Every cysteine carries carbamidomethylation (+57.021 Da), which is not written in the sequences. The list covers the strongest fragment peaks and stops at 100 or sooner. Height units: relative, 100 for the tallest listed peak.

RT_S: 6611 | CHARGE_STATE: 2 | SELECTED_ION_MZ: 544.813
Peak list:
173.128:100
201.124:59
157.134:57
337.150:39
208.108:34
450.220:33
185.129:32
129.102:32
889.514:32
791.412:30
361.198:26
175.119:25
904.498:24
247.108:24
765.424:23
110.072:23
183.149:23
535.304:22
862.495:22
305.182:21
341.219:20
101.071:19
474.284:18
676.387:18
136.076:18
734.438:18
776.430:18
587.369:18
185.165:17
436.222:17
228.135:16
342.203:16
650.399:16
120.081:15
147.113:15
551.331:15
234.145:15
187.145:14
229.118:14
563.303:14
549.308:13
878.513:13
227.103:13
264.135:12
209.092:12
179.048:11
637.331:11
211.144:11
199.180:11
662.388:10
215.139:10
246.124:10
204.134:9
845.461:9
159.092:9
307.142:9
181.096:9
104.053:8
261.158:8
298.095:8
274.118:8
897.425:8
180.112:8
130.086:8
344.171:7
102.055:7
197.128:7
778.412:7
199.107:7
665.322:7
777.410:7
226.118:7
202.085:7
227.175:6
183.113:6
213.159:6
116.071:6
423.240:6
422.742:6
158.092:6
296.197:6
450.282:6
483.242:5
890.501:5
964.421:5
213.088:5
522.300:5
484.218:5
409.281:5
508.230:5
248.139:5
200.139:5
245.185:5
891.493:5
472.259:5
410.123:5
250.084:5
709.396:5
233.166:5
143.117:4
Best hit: ALLDLISESK
Match confidence: 0.99
Next best: none in contention
PTMs: none
Molecular formula: C48H85N11O17
Share of listed intensity explained: 20%
Bonds covered: 7 of 9
Source protein: Protein kinase domain-containing protein (DPMN_067471, A0A9D4BTK8)
Residues the ladder does not order: A1-L2, S7-E8
Peak labels:
mz,ion
102.055,E immonium
129.102,y1-H2O
130.086,y1-NH3
147.113,y1
157.134,a2
185.129,b2
234.145,y2
450.220,y4
563.303,y5
676.387,y6
791.412,y7
904.498,y8
Probable co-eluting peptide: QPQFLIWR (2+), giving y1 175.119, b2 226.118, y2 361.198, y3 474.284, y4 587.369, y5 734.438, y6 862.495

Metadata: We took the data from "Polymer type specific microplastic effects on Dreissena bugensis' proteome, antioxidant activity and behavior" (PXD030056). The sample originates from Dreissena rostriformis bugensis. Sample details: material: digestive gland. The protease here was trypsin. Measured on Q Exactive HF-X.